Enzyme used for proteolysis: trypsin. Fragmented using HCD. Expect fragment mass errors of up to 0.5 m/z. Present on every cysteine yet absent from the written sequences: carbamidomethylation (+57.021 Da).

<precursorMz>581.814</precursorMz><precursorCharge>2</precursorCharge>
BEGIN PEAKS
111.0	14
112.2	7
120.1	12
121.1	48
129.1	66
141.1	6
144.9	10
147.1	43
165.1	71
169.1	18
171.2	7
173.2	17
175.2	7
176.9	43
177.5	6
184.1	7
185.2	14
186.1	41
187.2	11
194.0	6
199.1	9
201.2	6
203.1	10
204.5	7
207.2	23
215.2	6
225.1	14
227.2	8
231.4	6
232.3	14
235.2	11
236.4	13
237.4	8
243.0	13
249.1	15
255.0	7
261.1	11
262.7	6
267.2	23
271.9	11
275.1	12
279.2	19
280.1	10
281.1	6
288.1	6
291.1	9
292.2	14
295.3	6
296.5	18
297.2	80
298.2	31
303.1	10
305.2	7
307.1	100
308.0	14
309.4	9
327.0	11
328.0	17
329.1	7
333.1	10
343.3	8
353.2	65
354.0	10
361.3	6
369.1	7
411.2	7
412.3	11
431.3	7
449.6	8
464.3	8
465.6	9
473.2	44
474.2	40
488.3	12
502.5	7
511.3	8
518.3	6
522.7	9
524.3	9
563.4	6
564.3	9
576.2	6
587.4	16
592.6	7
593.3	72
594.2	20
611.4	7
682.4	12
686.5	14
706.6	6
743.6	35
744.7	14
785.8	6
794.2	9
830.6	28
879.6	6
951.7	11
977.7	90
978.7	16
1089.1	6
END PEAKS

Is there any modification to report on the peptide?
No.

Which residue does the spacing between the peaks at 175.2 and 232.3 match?
The step is 57.1; glycine (G) has residue mass 57.0 and matches it.

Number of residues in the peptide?
The peptide has 11 residues.

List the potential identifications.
{"GQFSGVIIEGR": 0.99}

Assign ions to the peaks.
977.7 [y9]; 186.1 [b2]; 743.6 [y7]; 830.6 [y8]; 169.1 [b2-NH3]; 587.4 [y5]; 978.7 [y9 isotope]; 744.7 [y7 isotope]; 686.5 [y6]; 232.3 [y2]; 120.1 [Imm-F]; 333.1 [b3]; 343.3 [y3-H2O]; 305.2 [a3]; 175.2 [y1]; 576.2 [b6]; 215.2 [y2-NH3]; 361.3 [y3]